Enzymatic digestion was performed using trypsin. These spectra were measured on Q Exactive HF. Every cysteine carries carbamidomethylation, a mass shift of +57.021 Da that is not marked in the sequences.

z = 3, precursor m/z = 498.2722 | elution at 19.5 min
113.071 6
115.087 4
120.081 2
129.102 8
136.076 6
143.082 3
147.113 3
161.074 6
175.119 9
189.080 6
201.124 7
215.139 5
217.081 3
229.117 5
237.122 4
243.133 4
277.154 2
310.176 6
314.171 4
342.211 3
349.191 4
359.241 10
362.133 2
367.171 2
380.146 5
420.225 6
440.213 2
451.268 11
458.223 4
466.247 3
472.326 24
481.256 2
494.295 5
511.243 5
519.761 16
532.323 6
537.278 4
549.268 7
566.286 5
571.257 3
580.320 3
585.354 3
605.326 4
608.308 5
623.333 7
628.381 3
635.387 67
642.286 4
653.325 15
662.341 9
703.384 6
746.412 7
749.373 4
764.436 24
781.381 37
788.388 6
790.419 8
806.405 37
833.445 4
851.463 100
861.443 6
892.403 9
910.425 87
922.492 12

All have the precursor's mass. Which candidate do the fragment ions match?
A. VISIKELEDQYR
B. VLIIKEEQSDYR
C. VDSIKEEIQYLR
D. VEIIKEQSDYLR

Option: D; peptide: VEIIKEQSDYLR. Matched ions (b and y): 2 for A, 1 for B, 2 for C and 8 for D.

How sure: confident, 99%
Peak identities:
ion	m/z
imm Y	136.076
y1	175.119
a2	201.124
b2	229.117
y3	451.268
y8-NH3^2	511.243
y8^2	519.761
y4-NH3	549.268
y4	566.286
y5	653.325
y6	781.381
y7-H2O	892.403
y7	910.425
Apparently also in the isolation window: AASEYLLAR, charge 2, m/z 497.27; its peaks: b2 143.082, y3 359.241, y4 472.326, y5 635.387, y7 851.463, y8 922.492